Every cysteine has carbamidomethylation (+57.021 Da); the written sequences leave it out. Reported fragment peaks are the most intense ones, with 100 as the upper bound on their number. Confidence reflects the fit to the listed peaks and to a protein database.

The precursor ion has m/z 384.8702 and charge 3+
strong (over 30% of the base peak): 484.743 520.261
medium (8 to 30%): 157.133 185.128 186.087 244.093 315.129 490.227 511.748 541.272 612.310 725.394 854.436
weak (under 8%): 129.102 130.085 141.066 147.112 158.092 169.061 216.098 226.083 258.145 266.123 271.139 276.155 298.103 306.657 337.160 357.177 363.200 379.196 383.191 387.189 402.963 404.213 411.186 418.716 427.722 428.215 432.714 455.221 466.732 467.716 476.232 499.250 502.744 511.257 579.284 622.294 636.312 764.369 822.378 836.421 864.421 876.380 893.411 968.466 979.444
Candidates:
1. IANELAHQEK (99%)
Monoisotopic mass: 1151.5935 Da
Cleavages seen: 9 of 9
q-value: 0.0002
Protein's organism: Schizosaccharomyces pombe
Residues whose order the peaks leave open: none
Peak assignments:
147.112  y1
276.155  y2
404.213  y3
541.272  y4
271.139  y4^2
612.310  y5
306.657  y5^2
725.394  y6
363.200  y6^2
854.436  y7
427.722  y7^2
484.743  y8^2
520.261  y9^2
185.128  b2
428.215  b4
129.102  y1-H2O
130.085  y1-NH3
258.145  y2-H2O
387.189  y3-NH3
836.421  y7-H2O
418.716  y7-H2O^2
476.232  y8-NH3^2
511.257  y9-H2O^2
511.748  y9-NH3^2
411.186  b4-NH3
157.133  a2
379.196  parent-NH3^3
158.092  internal-AN-CO
186.087  internal-AN
216.098  internal-NE-CO
226.083  internal-NE-H2O
244.093  internal-NE
266.123  internal-HQ
315.129  internal-ANE
337.160  internal-AHQ
357.177  internal-NEL

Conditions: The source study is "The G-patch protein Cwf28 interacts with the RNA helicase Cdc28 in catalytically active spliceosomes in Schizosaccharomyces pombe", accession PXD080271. The sample originates from Schizosaccharomyces pombe. The sample: strain: h- cwf28-TAP::KanMX4; genotype: Cwf28 C-terminally TAP-tagged; material: tandem affinity purification eluate from cells; treatment: bait: Cwf28-TAP; medium: YE + 5S, 32 °C; extract: tandem affinity purification, tryptic digest. Protease for the digest: trypsin. Tandem mass spectra were obtained on LTQ Orbitrap Elite by means of HCD fragmentation.